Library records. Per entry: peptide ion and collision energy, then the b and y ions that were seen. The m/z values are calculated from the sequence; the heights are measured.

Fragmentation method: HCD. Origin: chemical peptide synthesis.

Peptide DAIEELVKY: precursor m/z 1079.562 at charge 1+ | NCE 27
300.155/7 [b3] 310.176/15 [y2] 409.245/12 [y3] 429.198/11 [b4]
522.329/11 [y4] 558.241/67 [b5] 651.371/10 [y5] 671.325/100 [b6]
770.393/53 [b7] 780.414/8 [y6] 893.498/2 [y7] 898.488/4 [b8]
964.535/8 [y8]

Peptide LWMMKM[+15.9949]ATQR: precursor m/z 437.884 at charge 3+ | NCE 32
159.092/100 [imm W] 175.119/76 [y1] 300.171/46 [b2] 303.178/17 [y2]
375.700/71 [y6++] 404.225/37 [y3] 441.220/63 [y7++] 475.262/94 [y4]
506.740/77 [y8++] 599.780/33 [y9++] 622.298/87 [y5] 750.393/53 [y6]
881.433/36 [y7] 1012.474/6 [y8]

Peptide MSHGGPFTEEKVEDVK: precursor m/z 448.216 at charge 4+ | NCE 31
147.113/60 [y1] 246.181/100 [y2] 356.139/2 [b3] 359.521/2 [y9+++]
361.208/7 [y3] 423.732/2 [y7++] 440.894/3 [y11+++] 470.182/30 [b5]
490.251/8 [y4] 538.777/35 [y9++] 553.606/15 [y15+++] 567.234/7 [b6]
589.319/19 [y5] 612.311/9 [y10++] 689.348/3 [y12++] 714.303/9 [b7]
717.414/11 [y6] 717.859/11 [y13++] 846.457/11 [y7] 975.499/3 [y8]

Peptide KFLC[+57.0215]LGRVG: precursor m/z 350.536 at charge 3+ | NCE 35
175.108/7 [y2] 194.619/1 [y4++] 276.171/9 [b2] 331.209/5 [y3]
388.230/100 [y4] 438.250/1 [b7++] 501.314/28 [y5] 549.285/5 [b4]
661.345/2 [y6]

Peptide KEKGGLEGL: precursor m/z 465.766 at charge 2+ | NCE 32
132.102/76 [y1] 189.123/100 [y2] 258.145/12 [b2] 371.708/13 [b7++]
386.240/12 [b3] 400.219/9 [b8++] 613.367/33 [b6] 673.388/23 [y7]
742.409/59 [b7] 799.431/32 [b8] 802.430/33 [y8]

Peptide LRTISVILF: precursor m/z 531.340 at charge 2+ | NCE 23
166.086/27 [y1] 270.192/1 [b2] 279.170/35 [y2] 335.716/2 [b6++]
371.240/1 [b3] 392.254/28 [y3] 392.258/28 [b7++] 448.800/16 [b8++]
484.324/1 [b4] 571.356/1 [b5] 578.355/1 [y5] 670.425/26 [b6]
783.509/100 [b7] 896.593/38 [b8]

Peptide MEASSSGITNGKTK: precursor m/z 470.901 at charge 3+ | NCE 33
147.113/15 [y1] 248.160/18 [y2] 261.090/57 [b2] 324.687/13 [y6++]
332.127/12 [b3] 376.255/5 [y3] 381.229/2 [y7++] 409.740/7 [y8++]
419.159/5 [b4] 433.277/31 [y4] 453.256/17 [y9++] 496.772/20 [y10++]
540.288/24 [y11++] 547.320/34 [y5] 575.807/26 [y12++] 640.328/12 [y13++]
648.367/100 [y6] 650.245/5 [b7] 761.452/12 [y7] 818.473/36 [y8]
905.505/27 [y9] 992.537/17 [y10] 1079.569/8 [y11]

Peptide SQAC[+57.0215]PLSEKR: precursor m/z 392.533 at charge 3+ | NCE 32
175.119/49 [y1] 216.098/27 [b2] 260.148/3 [y4++] 287.135/5 [b3]
303.214/28 [y2] 316.690/4 [y5++] 365.216/45 [y6++] 432.257/11 [y3]
445.232/10 [y7++] 480.750/4 [y8++] 519.289/65 [y4] 632.373/24 [y5]
729.425/100 [y6] 889.456/3 [y7]

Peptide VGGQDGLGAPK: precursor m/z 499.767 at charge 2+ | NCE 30
147.113/21 [y1] 157.097/34 [b2] 214.119/9 [b3] 244.166/56 [y2]
315.203/6 [y3] 342.177/8 [b4] 372.224/21 [y4] 421.722/5 [y9++]
450.233/8 [y10++] 542.330/27 [y6] 657.357/47 [y7] 755.368/5 [b9]
785.415/9 [y8] 842.437/40 [y9] 899.458/100 [y10]

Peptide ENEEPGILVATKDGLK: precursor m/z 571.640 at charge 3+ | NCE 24
147.113/1 [y1] 244.093/3 [b2] 260.197/1 [y2] 317.218/1 [y3]
331.198/1 [y6++] 366.716/1 [y7++] 373.135/1 [b3] 416.250/1 [y8++]
472.792/4 [y9++] 502.178/1 [b4] 529.334/1 [y10++] 557.845/4 [y11++]
606.372/100 [y12++] 661.388/1 [y6] 670.893/11 [y13++] 698.851/1 [b13++]
732.425/3 [y7] 735.414/13 [y14++] 769.336/1 [b7] 783.904/1 [b15++]
792.436/2 [y15++] 831.493/2 [y8] 882.420/1 [b8] 944.578/1 [y9]
1114.683/1 [y11] 1211.736/1 [y12]

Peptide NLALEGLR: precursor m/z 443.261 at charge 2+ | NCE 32
175.119/11 [y1] 228.134/27 [b2] 288.203/1 [y2] 294.179/1 [y5++]
299.171/13 [b3] 345.224/25 [y3] 412.255/1 [b4] 474.267/23 [y4]
587.351/49 [y5] 658.388/100 [y6] 771.472/4 [y7]

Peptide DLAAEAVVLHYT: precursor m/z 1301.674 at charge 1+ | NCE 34
229.118/9 [b2] 283.129/8 [y2] 300.155/28 [b3] 371.193/25 [b4]
420.188/67 [y3] 500.235/34 [b5] 533.272/24 [y4] 571.272/100 [b6]
632.340/17 [y5] 670.341/94 [b7] 731.409/5 [y6] 769.409/45 [b8]
802.446/4 [y7] 882.493/13 [b9] 931.488/1 [y8] 1002.525/2 [y9]
1019.552/19 [b10] 1073.563/1 [y10] 1182.615/9 [b11] 1186.647/1 [y11]